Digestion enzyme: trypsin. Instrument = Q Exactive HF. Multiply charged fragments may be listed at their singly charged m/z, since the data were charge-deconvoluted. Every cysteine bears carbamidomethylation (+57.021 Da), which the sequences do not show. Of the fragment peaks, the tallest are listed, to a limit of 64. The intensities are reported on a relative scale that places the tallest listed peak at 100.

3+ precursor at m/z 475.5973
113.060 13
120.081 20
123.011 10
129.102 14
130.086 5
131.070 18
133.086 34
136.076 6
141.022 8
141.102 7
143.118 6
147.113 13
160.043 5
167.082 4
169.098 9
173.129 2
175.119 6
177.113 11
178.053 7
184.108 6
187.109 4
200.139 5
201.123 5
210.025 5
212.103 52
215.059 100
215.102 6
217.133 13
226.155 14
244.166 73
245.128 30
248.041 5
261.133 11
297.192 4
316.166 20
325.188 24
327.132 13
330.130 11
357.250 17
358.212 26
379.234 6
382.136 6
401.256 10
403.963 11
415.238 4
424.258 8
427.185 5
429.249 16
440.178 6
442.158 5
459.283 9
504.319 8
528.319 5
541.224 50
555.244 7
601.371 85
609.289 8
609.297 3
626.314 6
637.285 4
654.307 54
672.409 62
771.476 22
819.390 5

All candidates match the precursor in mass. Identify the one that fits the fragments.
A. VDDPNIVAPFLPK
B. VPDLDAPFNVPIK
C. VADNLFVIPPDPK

A, sequence VDDPNIVAPFLPK. Matching b and y ions: 12 for A, 2 for B and 2 for C.

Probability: 0.99
Ion assignments:
147.11 → y_1
244.17 → y_2
357.25 → y_3
504.32 → y_4
601.37 → y_5
672.41 → y_6
771.48 → y_7
215.10 → b_2
330.13 → b_3
427.19 → b_4
541.22 → b_5
654.31 → b_6
129.10 → y_1-18
130.09 → y_1-17
226.16 → y_2-18
637.29 → b_6-17
187.11 → a_2
626.31 → a_6
141.10 → int(AP-28)
169.10 → int(AP)
184.11 → int(PN-28)
212.10 → int(PN)
217.13 → int(PF-28)
245.13 → int(PF)
316.17 → int(APF)
325.19 → int(PNI)
327.13 → int(DPN)
358.21 → int(PFL)
424.26 → int(PNIV)
429.25 → int(APFL)
442.16 → int(DDPN)
120.08 → immonium F